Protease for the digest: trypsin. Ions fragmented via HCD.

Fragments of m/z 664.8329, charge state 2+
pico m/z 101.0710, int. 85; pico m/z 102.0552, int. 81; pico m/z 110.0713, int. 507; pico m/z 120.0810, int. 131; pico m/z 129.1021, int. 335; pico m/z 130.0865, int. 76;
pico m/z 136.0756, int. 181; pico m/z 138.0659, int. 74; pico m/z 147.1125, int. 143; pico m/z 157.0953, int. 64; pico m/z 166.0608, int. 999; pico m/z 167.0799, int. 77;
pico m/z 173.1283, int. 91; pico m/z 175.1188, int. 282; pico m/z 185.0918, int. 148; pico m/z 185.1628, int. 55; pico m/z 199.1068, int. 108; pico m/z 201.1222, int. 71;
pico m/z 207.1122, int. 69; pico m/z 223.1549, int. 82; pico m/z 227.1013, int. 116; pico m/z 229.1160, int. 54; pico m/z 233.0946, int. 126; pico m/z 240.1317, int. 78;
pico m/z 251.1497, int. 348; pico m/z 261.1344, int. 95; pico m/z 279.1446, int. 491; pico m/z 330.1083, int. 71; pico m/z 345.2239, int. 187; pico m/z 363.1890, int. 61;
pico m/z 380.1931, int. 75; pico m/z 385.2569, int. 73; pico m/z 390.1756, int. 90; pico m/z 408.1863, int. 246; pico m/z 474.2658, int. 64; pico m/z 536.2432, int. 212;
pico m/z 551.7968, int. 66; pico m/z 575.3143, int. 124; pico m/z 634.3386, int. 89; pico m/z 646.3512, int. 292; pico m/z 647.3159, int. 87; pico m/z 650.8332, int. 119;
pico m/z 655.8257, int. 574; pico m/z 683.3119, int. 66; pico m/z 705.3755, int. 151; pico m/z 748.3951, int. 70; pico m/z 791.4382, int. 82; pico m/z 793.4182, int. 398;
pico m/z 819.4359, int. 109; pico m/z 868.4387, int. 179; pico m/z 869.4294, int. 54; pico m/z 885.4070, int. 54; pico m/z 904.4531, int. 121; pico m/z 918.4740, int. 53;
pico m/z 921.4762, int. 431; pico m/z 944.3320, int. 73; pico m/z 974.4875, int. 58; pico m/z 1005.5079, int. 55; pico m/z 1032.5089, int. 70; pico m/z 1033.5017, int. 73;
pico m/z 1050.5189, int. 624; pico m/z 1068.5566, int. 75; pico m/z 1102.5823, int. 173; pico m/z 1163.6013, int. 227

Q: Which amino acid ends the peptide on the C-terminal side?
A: That is arginine (R).

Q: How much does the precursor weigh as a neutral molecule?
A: With 1.00728 as the proton mass, (m/z − 1.00728) × 2 = 1327.651 Da.

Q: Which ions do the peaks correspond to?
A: 175.12 [y1+], 345.22 [y3+], 474.27 [y4+], 575.31 [y5+], 646.35 [y6+], 793.42 [y7+], 921.48 [y8+], 1050.52 [y9+], 1163.60 [y10+], 166.06 [b1+], 279.14 [b2+], 408.19 [b3+], 536.24 [b4+], 683.31 [b5+], 904.45 [y8-NH3+], 1032.51 [y9-H2O+], 1033.50 [y9-NH3+], 261.13 [b2-H2O+], 390.18 [b3-H2O+], 138.07 [a1+], 251.15 [a2+], 380.19 [a3+], 655.83 [prec-H2O++], 101.07 [Imm-Q], 102.06 [Imm-E], 110.07 [Imm-H], 120.08 [Imm-F]

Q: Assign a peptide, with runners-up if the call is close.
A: [Formyl]-HLEQFATEGLR (85%)

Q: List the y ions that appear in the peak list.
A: y1, y3, y4, y5, y6, y7, y8, y9 and y10.

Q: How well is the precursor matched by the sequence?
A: Compared with the calculated m/z (664.8333), the error amounts to -0.6 ppm.

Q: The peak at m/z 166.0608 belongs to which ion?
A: The peak at m/z 166.0608 comes from b1+, that is, the first residue (H), charge 1+.